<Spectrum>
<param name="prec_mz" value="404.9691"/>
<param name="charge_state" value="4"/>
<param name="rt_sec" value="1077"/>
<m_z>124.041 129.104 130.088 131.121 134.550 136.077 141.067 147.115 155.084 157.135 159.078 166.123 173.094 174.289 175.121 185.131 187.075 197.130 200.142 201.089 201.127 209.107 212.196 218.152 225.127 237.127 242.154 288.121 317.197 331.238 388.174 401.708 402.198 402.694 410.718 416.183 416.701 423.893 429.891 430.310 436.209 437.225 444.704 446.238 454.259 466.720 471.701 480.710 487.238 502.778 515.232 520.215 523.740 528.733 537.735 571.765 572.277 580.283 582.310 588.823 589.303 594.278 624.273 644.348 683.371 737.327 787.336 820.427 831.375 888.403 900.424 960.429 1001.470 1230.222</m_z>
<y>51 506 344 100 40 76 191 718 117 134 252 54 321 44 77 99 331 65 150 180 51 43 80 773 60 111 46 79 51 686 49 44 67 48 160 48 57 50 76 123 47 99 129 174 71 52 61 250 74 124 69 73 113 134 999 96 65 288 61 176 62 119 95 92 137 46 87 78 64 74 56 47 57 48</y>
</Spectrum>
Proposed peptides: {"GETYKDHENIVIAK": "99%"}
Error: +16.5 ppm | Matched intensity: 55% | Bond coverage: 9 of 13 | Protein match: Protein disulfide-isomerase (P4HB, P07237) | Species: Homo sapiens | Observed mass: 1615.847 Da | Peptide ends: one end was not made by the enzyme
Interpreted peaks: y_1-H2O = 129.104 | y_1-NH3 = 130.088 | immonium Y = 136.077 | y_1 = 147.115 | internal IA-CO = 157.135 | a_2 = 159.078 | y_3^2 = 166.123 | internal IA = 185.131 | b_2 = 187.075 | y_2-H2O = 200.142 | y_2-NH3 = 201.127 | y_2 = 218.152 | b_3 = 288.121 | y_3 = 331.238 | y_4 = 430.310 | b_8^2 = 480.710 | b_9-H2O^2 = 528.733 | b_9^2 = 537.735 | b_10^2 = 594.278 | b_7 = 831.375

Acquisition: The sample was sourced from Homo sapiens. Conditions of this sample: strain: HK-2; material: cells. Cleavage enzyme: trypsin. Instrument: Q Exactive, HCD.